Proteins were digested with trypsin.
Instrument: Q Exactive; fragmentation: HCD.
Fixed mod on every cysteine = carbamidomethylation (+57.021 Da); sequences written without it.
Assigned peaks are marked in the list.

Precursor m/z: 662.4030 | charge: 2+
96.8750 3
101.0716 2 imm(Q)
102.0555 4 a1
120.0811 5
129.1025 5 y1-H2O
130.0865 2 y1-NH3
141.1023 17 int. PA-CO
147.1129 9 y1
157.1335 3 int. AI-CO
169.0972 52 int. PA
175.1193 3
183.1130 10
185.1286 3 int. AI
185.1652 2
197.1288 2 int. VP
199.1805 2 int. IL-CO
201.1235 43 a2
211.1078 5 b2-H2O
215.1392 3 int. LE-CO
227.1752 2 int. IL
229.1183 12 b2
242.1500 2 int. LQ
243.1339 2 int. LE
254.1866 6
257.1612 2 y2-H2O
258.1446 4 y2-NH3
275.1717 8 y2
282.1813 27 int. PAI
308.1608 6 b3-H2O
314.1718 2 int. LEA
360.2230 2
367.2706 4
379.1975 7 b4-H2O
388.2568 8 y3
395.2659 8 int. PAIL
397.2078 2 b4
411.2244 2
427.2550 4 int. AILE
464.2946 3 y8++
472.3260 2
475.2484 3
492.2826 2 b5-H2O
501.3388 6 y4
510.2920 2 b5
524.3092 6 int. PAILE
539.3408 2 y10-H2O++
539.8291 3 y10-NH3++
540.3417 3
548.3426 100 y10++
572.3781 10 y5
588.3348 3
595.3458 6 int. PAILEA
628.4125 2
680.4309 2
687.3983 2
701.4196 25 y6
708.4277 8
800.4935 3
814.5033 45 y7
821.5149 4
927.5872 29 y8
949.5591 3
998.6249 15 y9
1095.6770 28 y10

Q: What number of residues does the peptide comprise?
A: 12 residues long.

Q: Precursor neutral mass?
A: 1322.791 Da, from (m/z − 1.00728) × 2.

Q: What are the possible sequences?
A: EVPAILEALLQK [very likely, 90%]

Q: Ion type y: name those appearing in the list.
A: y1, y2, y3, y4, y5, y6, y7, y8, y9 and y10.